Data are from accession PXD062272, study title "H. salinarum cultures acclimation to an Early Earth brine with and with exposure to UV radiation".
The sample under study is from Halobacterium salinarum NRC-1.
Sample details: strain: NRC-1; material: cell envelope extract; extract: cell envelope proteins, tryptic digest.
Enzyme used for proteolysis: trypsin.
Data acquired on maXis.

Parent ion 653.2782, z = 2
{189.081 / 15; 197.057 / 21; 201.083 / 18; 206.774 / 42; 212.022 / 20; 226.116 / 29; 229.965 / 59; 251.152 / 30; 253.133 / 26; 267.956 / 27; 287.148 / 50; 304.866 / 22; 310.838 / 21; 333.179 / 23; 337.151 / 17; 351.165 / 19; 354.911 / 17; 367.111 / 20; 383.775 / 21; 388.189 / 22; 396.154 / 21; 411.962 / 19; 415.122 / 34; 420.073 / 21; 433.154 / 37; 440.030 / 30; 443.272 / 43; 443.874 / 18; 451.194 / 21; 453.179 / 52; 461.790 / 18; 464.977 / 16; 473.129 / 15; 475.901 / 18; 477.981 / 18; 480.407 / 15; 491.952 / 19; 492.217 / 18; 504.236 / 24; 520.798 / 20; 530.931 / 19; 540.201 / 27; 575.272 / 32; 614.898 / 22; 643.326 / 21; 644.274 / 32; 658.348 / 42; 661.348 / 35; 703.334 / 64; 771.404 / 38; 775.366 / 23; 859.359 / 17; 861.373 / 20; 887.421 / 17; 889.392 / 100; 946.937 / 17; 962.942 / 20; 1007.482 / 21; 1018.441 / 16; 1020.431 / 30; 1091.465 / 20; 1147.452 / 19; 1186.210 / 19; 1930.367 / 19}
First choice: TDAEDAQAEAER - 0.90
Elemental formula: C50H80N16O25
Error: -4.7 ppm
Bond coverage: 5 of 11
Source protein: Transducer protein Htr6 (htr6, B0R461)
Precursor neutral mass: 1304.542 Da
Identified fragments:
504.236	y4
575.272	y5
703.334	y6
889.392	y8
1018.441	y9
644.274	precursor-H2O²⁺